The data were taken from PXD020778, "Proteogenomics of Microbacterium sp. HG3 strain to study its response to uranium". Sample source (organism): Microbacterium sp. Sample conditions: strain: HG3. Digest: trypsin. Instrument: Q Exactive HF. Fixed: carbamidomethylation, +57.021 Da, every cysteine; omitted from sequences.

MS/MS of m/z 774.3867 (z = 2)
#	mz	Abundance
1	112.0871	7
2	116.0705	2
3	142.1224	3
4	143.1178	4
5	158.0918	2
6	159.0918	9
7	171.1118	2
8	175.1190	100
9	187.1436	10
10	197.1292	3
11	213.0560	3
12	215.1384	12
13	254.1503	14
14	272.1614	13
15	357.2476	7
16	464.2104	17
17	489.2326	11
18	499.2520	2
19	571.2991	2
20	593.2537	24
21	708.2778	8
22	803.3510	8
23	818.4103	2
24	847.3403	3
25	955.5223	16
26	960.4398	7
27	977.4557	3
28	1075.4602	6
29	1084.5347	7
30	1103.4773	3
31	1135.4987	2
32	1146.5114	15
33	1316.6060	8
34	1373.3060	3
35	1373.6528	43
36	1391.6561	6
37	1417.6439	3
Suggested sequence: ITGIADIRDESSDR, probability 0.99
PTMs: none
Elemental formula: C62H106N20O26
Monoisotopic mass: 1546.7587 Da
Mass error: +0.1 ppm
Matched intensity: 85%
Protein match: DNA gyrase subunit A (gyrA, A0ACD4B600)
Residues the ladder does not order: I1-T2, I4-D6, I7-R8, S11-D13
Peak assignments:
112.09 immonium R-NH3
143.12 int(GI-CO)
158.09 y_1-NH3
171.11 int(GI)
175.12 y_1
187.14 a_2
197.13 b_2-H2O
215.14 b_2
254.15 b_3-H2O
272.16 b_3
464.21 y_4
489.23 y_8++
571.30 b_6
593.25 y_5
708.28 y_6
847.34 y_7-NH3
955.52 b_9
960.44 y_8-NH3
977.46 y_8
1075.46 y_9-NH3
1146.51 y_10-NH3
1316.61 y_12-NH3
1373.65 b_13
1417.64 y_13-NH3